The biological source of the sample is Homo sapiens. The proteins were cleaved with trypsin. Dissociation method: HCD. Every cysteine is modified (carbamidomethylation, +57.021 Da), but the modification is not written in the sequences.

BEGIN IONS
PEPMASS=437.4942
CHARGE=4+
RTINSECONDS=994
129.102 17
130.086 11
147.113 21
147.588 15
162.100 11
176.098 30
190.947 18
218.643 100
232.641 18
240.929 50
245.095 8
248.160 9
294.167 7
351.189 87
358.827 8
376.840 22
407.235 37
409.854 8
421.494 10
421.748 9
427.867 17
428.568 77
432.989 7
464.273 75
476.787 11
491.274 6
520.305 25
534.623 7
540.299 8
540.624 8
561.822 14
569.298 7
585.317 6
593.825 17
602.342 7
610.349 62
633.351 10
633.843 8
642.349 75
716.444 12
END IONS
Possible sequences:
- RHGIPM(ox)SHVARQITK | 0.99
Modified residues: oxidation on M6; Monoisotopic mass: 1745.9471 Da; Intensity explained: 65%; Bond coverage: 9 of 14; Residues the ladder does not order: R1-H2, H8-V9, A10-I13
Fragment assignments:
- b3, 351.19
- y11+++, 428.57
- b4, 464.27
- y11++, 642.35
- y11-CH4SO++, 610.35
- b3++, 176.10
- y9++, 520.31
- y1, 147.11
- b4++, 232.64
- y10++, 593.83
- y1-H2O, 129.10
- b2++, 147.59
- y10-CH4SO++, 561.82
- y6, 716.44
- y8++, 476.79
- y1-NH3, 130.09
- precursor-CH4SO++++, 421.49
- precursor-CH4SO++++ M+1, 421.75
- y2, 248.16
- PM(ox) internal, 245.10
- b2, 294.17
- precursor-H2O++++, 432.99